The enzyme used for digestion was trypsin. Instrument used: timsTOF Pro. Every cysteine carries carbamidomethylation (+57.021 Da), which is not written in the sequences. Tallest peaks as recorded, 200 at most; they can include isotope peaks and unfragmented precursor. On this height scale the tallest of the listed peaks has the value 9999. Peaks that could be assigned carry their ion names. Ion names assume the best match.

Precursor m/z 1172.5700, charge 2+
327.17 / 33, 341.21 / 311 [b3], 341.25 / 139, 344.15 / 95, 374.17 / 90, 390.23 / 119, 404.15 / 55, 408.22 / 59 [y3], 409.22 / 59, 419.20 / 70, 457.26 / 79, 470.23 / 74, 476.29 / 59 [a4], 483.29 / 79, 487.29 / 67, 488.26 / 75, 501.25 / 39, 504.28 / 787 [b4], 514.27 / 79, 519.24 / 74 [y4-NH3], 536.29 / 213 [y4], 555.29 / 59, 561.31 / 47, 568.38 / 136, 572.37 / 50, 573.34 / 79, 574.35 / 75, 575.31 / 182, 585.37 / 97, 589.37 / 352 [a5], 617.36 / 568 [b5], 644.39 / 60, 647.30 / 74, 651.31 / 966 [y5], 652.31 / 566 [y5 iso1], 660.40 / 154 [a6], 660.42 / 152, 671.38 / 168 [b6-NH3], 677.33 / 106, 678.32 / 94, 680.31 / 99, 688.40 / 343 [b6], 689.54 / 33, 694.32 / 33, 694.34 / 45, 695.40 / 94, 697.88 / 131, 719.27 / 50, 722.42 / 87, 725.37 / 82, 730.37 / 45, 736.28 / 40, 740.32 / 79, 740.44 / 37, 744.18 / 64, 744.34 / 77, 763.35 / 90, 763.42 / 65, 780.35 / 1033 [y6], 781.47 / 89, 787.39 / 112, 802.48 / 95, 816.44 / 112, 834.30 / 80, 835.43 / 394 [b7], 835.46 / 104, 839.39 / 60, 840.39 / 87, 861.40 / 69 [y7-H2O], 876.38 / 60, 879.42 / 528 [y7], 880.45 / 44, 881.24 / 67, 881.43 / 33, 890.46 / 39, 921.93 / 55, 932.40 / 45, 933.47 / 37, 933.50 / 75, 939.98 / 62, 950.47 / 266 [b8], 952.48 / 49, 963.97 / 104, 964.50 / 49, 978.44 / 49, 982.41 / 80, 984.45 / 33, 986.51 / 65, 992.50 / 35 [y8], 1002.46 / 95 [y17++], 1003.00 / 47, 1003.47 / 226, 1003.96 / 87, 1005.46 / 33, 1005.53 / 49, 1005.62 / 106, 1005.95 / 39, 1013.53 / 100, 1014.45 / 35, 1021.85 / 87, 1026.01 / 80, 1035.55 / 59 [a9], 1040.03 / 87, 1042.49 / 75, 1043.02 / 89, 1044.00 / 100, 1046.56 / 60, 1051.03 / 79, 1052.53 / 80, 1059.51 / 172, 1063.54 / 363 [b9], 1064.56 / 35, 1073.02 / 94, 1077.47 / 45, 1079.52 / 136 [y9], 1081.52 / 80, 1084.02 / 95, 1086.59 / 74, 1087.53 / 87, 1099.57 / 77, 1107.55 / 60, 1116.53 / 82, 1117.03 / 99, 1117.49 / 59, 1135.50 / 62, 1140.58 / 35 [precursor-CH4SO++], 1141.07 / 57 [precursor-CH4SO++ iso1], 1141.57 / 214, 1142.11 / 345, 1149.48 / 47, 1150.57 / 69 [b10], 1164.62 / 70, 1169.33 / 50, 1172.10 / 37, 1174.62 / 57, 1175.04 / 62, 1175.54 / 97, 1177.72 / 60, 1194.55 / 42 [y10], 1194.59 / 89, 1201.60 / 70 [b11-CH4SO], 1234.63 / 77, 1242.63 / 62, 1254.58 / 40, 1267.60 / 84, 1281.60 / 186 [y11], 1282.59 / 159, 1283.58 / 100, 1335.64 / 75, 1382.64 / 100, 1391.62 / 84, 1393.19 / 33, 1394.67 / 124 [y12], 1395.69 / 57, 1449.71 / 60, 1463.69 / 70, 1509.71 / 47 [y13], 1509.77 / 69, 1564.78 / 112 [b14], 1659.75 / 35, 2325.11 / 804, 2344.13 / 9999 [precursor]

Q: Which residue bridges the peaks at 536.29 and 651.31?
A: The residue mass of aspartate (D) is 115.03, which matches the gap of 115.02.

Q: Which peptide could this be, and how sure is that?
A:
1. LNIYIAM[Oxidation]DISDSIVEDQFNK	99%

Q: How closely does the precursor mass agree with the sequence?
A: Error -2.1 ppm vs. calculated m/z 1172.5725.

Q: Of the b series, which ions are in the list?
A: b3, b4, b5, b6, b7, b8, b9, b10 and b14.